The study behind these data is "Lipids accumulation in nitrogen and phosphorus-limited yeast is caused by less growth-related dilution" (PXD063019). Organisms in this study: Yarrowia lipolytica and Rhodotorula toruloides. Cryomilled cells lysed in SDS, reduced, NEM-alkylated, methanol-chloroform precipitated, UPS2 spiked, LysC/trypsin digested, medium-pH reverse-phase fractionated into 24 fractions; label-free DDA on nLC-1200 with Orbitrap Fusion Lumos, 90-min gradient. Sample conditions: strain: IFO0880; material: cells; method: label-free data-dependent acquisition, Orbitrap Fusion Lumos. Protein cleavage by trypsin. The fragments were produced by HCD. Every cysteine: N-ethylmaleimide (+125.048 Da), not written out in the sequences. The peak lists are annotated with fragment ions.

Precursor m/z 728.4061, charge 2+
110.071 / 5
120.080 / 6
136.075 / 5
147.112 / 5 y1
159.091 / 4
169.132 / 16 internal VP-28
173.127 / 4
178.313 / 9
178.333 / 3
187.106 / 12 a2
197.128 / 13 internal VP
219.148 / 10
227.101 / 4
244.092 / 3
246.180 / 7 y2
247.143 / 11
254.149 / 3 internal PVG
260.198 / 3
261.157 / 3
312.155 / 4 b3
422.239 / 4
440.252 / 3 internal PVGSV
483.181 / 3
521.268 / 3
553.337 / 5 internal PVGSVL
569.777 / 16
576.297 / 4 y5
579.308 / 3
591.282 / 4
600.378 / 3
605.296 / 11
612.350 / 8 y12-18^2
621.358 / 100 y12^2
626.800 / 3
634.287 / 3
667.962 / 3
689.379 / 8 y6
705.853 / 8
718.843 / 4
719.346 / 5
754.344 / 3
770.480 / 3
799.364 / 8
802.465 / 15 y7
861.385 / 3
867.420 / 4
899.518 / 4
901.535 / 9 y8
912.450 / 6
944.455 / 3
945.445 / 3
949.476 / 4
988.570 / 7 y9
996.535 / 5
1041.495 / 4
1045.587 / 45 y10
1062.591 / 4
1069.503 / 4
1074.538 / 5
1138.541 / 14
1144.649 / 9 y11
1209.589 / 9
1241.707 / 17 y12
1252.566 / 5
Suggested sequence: DVPVGSVLIQSDVK
Match confidence: 99%
Molecular formula: C64H110N16O22; Theoretical neutral mass: 1454.7981 Da; Cleavages seen: 10 of 13; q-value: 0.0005; Residues whose order the peaks leave open: D1-V2, Q10-D12